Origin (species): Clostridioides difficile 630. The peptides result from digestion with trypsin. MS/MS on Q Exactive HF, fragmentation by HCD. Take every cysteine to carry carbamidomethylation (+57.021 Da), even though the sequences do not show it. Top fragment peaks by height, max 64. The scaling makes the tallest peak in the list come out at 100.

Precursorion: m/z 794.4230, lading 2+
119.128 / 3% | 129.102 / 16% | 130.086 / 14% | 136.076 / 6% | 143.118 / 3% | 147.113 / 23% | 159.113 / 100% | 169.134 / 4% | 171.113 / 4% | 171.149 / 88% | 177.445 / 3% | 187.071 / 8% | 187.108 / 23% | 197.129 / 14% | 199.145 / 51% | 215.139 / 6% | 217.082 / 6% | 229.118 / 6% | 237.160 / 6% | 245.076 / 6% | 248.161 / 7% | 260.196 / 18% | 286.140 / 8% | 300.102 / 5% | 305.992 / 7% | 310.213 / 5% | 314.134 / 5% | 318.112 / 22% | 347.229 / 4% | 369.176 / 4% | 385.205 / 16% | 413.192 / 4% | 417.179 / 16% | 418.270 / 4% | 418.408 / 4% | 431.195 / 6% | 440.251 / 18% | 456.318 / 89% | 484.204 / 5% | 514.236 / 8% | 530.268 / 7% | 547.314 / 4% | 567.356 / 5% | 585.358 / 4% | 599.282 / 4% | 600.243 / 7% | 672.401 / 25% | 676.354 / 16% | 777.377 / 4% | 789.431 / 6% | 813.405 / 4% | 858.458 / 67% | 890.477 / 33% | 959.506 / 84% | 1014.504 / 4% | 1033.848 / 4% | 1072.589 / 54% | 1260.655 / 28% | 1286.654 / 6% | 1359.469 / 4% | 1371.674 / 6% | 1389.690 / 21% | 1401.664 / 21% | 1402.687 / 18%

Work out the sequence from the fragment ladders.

A neutral mass of 1586.831 Da follows from the precursor at m/z 794.4230 with charge 2+.

With water plus a proton (19.018) as the starting point, the y ladder from the C-terminus reads:
y1 147.113: +128.095 = K
y2 260.196: +113.083 = L/I
y4 456.318: +196.122 = a gap (could be P + V, in either order)
y5 585.358: +129.040 = E
y6 672.401: +87.043 = S
y8 858.458: +186.057 = a gap (could be A + D, or E + G, in either order)
y9 959.506: +101.048 = T
y10 1072.589: +113.083 = L/I
y12 1260.655: +188.066 = a gap (could be G + M, or S + T, in either order)
y13 1389.690: +129.035 = E
Step from the final y ion to the whole peptide (MH+): 198.15 = tentatively V + V

We read the b series from the N-terminus, starting from a proton (1.007):
b2 199.145: +198.138 = tentatively V + V
b? 385.205: +186.060 = a gap (could be W, or A + D, or E + G, in either order)

Given the precursor mass, the b ion at 385.205 and the y ion at 1260.655 break bonds that are 57.01 apart: G
Given the precursor mass, the b ion at 385.205 and the y ion at 1072.589 break bonds that are 131.05 apart: M

Sequence with mass gaps: {198.138}EGMLT{186.057}SE{196.122}LK. L stands for leucine or isoleucine, which have the same mass.

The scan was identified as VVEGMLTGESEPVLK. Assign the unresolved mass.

VV weighs 198.137, for the gap of 198.138.
GE weighs 186.064, for the gap of 186.057.
PV weighs 196.121, for the gap of 196.122.
Peptide mass: 1586.823 Da (calculated).

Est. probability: 90%
Fragment ions: 147.11 (y(1)); 260.20 (y(2)); 456.32 (y(4)); 585.36 (y(5)); 672.40 (y(6)); 858.46 (y(8)); 959.51 (y(9)); 1072.59 (y(10)); 1260.66 (y(12)); 1389.69 (y(13)); 199.15 (b(2)); 385.21 (b(4)); 129.10 (y(1)-H2O); 130.09 (y(1)-NH3); 567.36 (y(5)-H2O); 1371.67 (y(13)-H2O); 171.15 (a(2)); 169.13 (internal PV-CO); 187.07 (internal EG); 197.13 (internal PV); 215.14 (internal LT); 217.08 (internal ES); 229.12 (internal VE); 286.14 (internal VEG); 300.10 (internal EGM-H2O); 310.21 (internal PVL); 314.13 (internal SEP); 318.11 (internal EGM); 417.18 (internal VEGM); 431.20 (internal EGML)